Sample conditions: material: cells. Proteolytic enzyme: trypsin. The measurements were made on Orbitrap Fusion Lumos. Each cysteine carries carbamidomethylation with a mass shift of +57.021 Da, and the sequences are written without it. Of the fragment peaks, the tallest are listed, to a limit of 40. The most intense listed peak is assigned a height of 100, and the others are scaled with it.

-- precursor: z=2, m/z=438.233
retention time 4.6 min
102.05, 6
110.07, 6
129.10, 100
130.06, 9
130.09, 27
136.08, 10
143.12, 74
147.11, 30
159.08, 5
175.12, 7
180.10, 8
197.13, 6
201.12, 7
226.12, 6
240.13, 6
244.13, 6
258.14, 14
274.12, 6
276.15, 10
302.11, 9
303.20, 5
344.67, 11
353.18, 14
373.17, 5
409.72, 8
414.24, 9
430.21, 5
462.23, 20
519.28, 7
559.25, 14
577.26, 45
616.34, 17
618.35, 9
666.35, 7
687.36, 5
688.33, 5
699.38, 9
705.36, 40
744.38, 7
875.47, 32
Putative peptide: GLKDWEK
Confidence in the match: almost certain
Other possibilities: none close
PTMs: none
Explained intensity: 77%
Cleavages seen: 6 of 6
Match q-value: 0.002
Precursor neutral mass: 874.451 Da
Residues the ladder does not order: none
Assigned peaks:
y1-18	129.10
a2	143.12
y4	577.26
y5	705.36
precursor	875.47
y1	147.11
y1-17	130.09
y3	462.23
y5^2+	353.18
y4-18	559.25
y2-18	258.14
y5-17^2+	344.67
y2	276.15
DW internal	302.11
b4	414.24
y6^2+	409.72
KD internal	244.13
immonium E	102.05
DW-28 internal	274.12
KDW internal	430.21
y5-17	688.33